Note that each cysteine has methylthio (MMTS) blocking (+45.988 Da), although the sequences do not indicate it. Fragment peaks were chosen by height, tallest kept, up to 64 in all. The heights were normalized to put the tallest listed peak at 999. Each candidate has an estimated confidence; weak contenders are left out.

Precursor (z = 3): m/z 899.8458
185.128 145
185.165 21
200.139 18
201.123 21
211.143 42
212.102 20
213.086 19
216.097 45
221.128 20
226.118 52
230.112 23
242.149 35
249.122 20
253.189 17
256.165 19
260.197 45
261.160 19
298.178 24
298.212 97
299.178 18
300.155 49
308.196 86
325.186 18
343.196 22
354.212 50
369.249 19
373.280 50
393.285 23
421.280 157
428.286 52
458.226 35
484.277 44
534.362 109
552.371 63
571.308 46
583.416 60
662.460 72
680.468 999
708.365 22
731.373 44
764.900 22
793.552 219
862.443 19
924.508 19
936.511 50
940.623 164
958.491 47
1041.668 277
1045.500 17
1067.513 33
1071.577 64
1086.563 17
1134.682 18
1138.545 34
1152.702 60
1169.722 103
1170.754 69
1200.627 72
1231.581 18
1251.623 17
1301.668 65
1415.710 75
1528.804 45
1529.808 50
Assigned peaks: 260.197 [y2] | 373.280 [y3] | 583.416 [y5] | 680.468 [y6] | 793.552 [y7] | 940.623 [y8] | 1041.668 [y9] | 1169.722 [y10] | 185.128 [b2] | 298.212 [b3] | 369.249 [b4] | 484.277 [b5] | 571.308 [b6] | 924.508 [b9] | 1071.577 [b10] | 1200.627 [b11] | 1301.668 [b12] | 1415.710 [b13] | 708.365 [b13²⁺] | 1528.804 [b14] | 764.900 [b14²⁺] | 1152.702 [y10-NH3] | 211.143 [int(LP)] | 212.102 [int(QT-H2O)] | 216.097 [int(TN)] | 221.128 [int(TF-CO)] | 226.118 [int(PQ)] | 230.112 [int(QT)] | 242.149 [int(LQ)] | 249.122 [int(TF)] | 256.165 [int(AIA)] | 261.160 [int(FL)] | 300.155 [int(IAD)] | 308.196 [int(LPP)] | 325.186 [int(LQT-H2O)] | 343.196 [int(LQT)] | 354.212 [int(PQK)] | 421.280 [int(LPPL)] | 458.226 [int(ETNL)] | 534.362 [int(PPLLL)] | 731.373 [int(PQKFET)] | 1529.808 [b14 M+1]
Match: LAIADSPQKFETNLQTFLPPLLLK
Assignment confidence: 99%
Modifications: none; Molecular formula: C127H205N29O35; Precursor error: +0.1 ppm; Explained intensity: 84%; Bonds covered: 18 of 23; From protein: Proteasome component ECM29 (ECM29, P38737); Protein positions: 21-44; Species: Saccharomyces cerevisiae; Observed mass: 2696.516 Da; Order not shown by the fragments: L1-A2, P7-K9, P20-L21, L23-K24

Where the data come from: Taxonomy: Saccharomyces cerevisiae. Experimental condition: material: whole cell lysate, affinity pulldown eluate; medium: YPD; time: mid-exponential phase. The digestion used trypsin. Instrument of acquisition: Q Exactive.